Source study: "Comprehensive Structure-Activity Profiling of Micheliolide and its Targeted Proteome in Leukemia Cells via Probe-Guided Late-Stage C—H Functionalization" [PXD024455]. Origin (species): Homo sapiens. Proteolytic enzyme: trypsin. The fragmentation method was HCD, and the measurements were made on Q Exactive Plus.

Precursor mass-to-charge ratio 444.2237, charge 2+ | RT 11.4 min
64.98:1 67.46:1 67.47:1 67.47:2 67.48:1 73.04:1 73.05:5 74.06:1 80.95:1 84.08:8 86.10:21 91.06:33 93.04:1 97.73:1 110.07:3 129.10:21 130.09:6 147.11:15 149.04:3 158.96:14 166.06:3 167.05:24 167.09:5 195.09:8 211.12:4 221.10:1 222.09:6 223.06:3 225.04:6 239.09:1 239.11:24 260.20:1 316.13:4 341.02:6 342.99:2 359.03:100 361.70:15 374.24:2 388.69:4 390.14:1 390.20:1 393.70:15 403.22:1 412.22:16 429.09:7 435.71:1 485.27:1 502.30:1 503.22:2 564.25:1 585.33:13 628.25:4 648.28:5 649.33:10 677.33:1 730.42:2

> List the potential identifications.
  THM(+15.99)QNIK 99%

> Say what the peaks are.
{"a1": 74.06, "immonium K-17": 84.08, "immonium L/I": 86.10, "immonium H": 110.07, "y1-18": 129.10, "y1-17": 130.09, "y1": 147.11, "a2": 211.12, "b2-18": 221.10, "b2": 239.11, "y2": 260.20, "y6-64^2": 361.70, "y3": 374.24, "internal-M(+15.99)QN": 390.14, "y6^2": 393.70, "parent-64^2": 412.22, "y4-17": 485.27, "y4": 502.30, "internal-M(+15.99)QNI": 503.22, "y5-64": 585.33, "b5": 628.25, "y5": 649.33}

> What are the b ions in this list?
b2 and b5.

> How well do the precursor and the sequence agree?
The calculated m/z comes out at 444.2238, for an error of -0.3 ppm.

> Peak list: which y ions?
y1, y2, y3, y4, y5 and y6.